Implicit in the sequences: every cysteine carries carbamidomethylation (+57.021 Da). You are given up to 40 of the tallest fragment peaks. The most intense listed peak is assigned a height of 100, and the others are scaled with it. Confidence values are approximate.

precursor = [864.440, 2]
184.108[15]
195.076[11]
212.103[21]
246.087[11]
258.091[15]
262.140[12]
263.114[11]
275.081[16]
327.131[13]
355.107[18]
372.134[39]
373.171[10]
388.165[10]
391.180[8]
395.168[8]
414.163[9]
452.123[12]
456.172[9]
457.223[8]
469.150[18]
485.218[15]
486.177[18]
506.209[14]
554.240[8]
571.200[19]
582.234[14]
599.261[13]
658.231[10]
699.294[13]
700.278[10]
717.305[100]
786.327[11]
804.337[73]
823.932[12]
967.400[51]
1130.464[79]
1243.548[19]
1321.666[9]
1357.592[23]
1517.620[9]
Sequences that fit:
#1 QTLADIEARHADIM(+15.99)K (60%)
Observed mass: 1726.865 Da
Fragment assignments: 212.103: b2-18, 1321.666: b12
Further peaks fit a co-eluting peptide: NPCNIYYSPNDEDK, charge 2, m/z 864.86; its peaks: 262.140: y2, 372.134: b3, 391.180: y3, 486.177: b4, 506.209: y4, 599.261: b5, 717.305: y6, 804.337: y7, 967.400: y8, 1130.464: y9, 1243.548: y10, 1357.592: y11, 1517.620: y12

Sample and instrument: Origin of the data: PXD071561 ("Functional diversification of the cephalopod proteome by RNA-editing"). Material from Doryteuthis pealeii was analysed. Proteolysis: trypsin. Instrument: Orbitrap Exploris 480; fragmentation: HCD.